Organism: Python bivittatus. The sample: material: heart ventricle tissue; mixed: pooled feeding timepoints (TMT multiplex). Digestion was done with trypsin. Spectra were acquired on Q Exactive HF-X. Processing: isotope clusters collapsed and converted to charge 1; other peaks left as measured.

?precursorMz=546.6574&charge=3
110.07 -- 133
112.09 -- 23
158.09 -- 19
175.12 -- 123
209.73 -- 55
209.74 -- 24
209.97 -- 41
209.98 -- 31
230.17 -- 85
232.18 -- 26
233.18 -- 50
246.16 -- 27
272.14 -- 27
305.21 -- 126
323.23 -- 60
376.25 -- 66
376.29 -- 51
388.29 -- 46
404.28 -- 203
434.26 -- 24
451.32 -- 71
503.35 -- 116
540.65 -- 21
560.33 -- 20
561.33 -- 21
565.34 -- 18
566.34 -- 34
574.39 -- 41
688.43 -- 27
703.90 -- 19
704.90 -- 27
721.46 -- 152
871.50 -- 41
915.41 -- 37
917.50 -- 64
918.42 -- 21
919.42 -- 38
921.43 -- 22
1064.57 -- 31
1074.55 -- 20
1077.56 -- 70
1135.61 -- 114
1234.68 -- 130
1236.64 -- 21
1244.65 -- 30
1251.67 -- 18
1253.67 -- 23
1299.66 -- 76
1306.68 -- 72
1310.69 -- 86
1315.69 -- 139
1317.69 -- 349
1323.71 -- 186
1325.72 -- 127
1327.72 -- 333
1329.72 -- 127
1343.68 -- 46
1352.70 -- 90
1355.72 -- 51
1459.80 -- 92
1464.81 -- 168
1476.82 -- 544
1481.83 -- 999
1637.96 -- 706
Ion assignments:
  175.12 y1 +R
  721.46 y3 +K[+304.2071]N
  1064.57 y6 +NND
  1135.61 y7 +A
  1234.68 y8 +V
  404.28 b1 +[+304.2071]-V
  503.35 b2 +V
  574.39 b3 +A
  688.43 b4 +N
  917.50 b6 +ND
  158.09 y1-NH3
  272.14 y2-NH3
  376.29 a1
  540.65 precursor-H2O^3+
  1637.96 precursor
  112.09 imm(R-NH3)
  305.21 tag ion
Leading candidate: [+304.2071]-VVANNDK[+304.2071]NR
ID confidence: 99%
Explained intensity: 30%; Bond coverage: 6 of 8; Protein: Filamin-C (FLNC, A0A9F5IMK9); Precursor neutral mass: 1636.950 Da